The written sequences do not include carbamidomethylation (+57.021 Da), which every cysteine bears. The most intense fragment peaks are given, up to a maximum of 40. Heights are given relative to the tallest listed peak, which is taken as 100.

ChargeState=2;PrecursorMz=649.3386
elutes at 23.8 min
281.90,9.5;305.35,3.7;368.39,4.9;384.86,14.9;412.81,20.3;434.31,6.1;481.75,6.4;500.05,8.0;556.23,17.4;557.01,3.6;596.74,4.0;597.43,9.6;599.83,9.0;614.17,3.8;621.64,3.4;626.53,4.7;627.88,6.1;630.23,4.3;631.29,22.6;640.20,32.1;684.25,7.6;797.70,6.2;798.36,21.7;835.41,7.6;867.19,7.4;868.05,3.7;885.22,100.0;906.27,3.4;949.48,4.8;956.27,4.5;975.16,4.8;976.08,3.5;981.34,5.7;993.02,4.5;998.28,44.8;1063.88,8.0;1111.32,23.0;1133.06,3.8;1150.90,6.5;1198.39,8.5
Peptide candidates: {"VSLISNSYEASK": "99%"}
Mods: none | Elemental formula: C56H92N14O21 | Theoretical neutral mass: 1296.6561 Da | Mass error: +5.0 ppm | Intensity explained: 66% | Bond coverage: 6 of 11 | Species: Trichococcus patagoniensis | Measured neutral mass: 1296.663 Da | Residues the ladder does not order: S7-K12
Labelled peaks: y7 at 798.36, y8 at 885.22, y9 at 998.28, y10 at 1111.32, y10^2+ at 556.23, y11 at 1198.39, y11^2+ at 599.83, b4 at 412.81, b5 at 500.05, b6 at 614.17, y8-H2O at 867.19, y9-NH3 at 981.34, b3-H2O at 281.90, precursor-H2O^2+ at 640.20, y8-H2O M+1 at 868.05

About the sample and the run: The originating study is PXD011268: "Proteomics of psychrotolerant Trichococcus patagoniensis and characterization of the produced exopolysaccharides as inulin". The sample derives from Trichococcus patagoniensis. Recorded for this sample: strain: DSM 18806T; material: cells; treatment: growth at 0 °C; extract: French press lysate, in-gel tryptic digest; fraction: gel slice a. The digesting enzyme was trypsin. Measured on LTQ Orbitrap (CID). MS2 resolution: low (0.5 m/z tolerance).